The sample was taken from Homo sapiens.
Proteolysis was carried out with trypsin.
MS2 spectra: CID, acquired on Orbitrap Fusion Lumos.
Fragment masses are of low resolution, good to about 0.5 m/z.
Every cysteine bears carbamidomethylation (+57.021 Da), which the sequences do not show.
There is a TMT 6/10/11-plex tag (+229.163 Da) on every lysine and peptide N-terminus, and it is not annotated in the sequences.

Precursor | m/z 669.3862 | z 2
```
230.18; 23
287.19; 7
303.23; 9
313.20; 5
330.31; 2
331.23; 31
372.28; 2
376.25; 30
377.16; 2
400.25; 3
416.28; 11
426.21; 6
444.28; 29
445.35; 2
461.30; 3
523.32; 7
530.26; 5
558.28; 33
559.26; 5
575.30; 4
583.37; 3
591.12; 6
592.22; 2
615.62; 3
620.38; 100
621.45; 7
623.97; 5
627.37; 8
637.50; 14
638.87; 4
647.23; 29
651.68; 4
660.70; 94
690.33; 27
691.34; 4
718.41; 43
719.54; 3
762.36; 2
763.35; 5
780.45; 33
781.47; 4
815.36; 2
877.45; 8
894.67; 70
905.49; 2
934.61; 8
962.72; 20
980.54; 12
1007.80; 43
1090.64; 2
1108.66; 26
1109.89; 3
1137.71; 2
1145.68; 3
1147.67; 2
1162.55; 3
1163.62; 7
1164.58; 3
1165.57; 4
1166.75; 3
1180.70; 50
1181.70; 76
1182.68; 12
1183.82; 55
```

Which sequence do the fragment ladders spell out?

Converting the precursor at m/z 669.3862 (2+) to neutral mass gives 1336.758 Da.

y ladder from the C-terminus, baseline water + proton = 19.018:
y1 376.25: +357.23 = K(+229.16)
y2 523.32: +147.07 = F
y3 620.38: +97.06 = P
y4 780.45: +160.07 = C(+57.02)
y5 894.67: +114.22 = N
y6 1007.80: +113.13 = L/I
Remainder from the last y ion to MH+: 329.97 = T with the terminal +229.16

b ions read from the N-terminal end; the starting point is a proton (1.007):
b1 331.23: +330.22 = T with the terminal +229.16
b2 444.28: +113.05 = L/I
b3 558.28: +114.00 = N
b4 718.41: +160.13 = C(+57.02)
b5 815.36: +96.95 = P
Last b ion to whole peptide (MH+, less water): 504.39 = tentatively F + K(+229.16), or K(+229.16) + M(+15.99), order unknown

The matched peptide reads TINCPFK and has a calculated mass of 1336.758 Da. Caveat: nothing in these steps tells L from I.

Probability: 99%
Assignments: 303.23 is a1, 331.23 is b1, 376.25 is y1, 377.16 is y1 iso1, 416.28 is a2, 426.21 is b2-H2O, 444.28 is b2, 445.35 is b2 iso1, 523.32 is y2, 558.28 is b3, 559.26 is b3 iso1, 620.38 is y3, 621.45 is y3 iso1, 660.70 is precursor-H2O^2+, 690.33 is a4, 718.41 is b4, 719.54 is b4 iso1, 763.35 is y4-NH3, 780.45 is y4, 781.47 is y4 iso1, 815.36 is b5, 877.45 is y5-NH3, 894.67 is y5, 934.61 is a6, 1007.80 is y6